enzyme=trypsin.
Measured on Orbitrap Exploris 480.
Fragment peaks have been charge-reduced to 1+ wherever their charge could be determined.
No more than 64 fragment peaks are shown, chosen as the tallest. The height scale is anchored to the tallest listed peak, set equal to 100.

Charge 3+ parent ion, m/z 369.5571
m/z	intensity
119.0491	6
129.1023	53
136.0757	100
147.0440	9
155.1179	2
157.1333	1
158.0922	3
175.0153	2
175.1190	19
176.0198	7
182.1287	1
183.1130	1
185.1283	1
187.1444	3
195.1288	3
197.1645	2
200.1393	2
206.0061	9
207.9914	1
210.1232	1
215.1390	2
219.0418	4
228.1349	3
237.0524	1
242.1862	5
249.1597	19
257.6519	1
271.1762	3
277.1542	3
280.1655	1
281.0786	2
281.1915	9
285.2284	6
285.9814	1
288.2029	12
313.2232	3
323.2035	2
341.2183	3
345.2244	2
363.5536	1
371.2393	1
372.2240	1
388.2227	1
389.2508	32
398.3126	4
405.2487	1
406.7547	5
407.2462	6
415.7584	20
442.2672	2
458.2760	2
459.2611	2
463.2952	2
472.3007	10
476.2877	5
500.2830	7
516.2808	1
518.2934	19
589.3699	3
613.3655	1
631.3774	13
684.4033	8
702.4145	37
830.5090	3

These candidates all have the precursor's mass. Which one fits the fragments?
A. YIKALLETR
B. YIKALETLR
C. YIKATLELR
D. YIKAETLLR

It is B, YIKALETLR. b and y ions matched to peaks: 11 for A, 14 for B, 10 for C and 10 for D.

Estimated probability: 99%
Assignments: 136.08 is imm. Y | 157.13 is AL-CO internal | 158.09 is y1-NH3 | 175.12 is y1 | 185.13 is AL internal | 187.14 is TL-CO internal | 195.13 is y3++ | 200.14 is KA internal | 215.14 is TL internal | 242.19 is IK internal | 249.16 is a2 | 271.18 is y2-NH3 | 277.15 is b2 | 288.20 is y2 | 313.22 is IKA internal | 363.55 is prec-H2O+++ | 371.24 is y3-H2O | 372.22 is y3-NH3 | 388.22 is b3-NH3 | 389.25 is y3 | 405.25 is b3 | 406.75 is y7-H2O++ | 407.25 is y7-NH3++ | 415.76 is y7++ | 442.27 is KALE internal | 458.28 is b4-H2O | 459.26 is b4-NH3 | 463.30 is y8-H2O++ | 472.30 is y8++ | 476.29 is b4 | 500.28 is y4-H2O | 518.29 is y4 | 589.37 is b5 | 613.37 is y5-H2O | 631.38 is y5 | 684.40 is y6-H2O | 702.41 is y6 | 830.51 is y7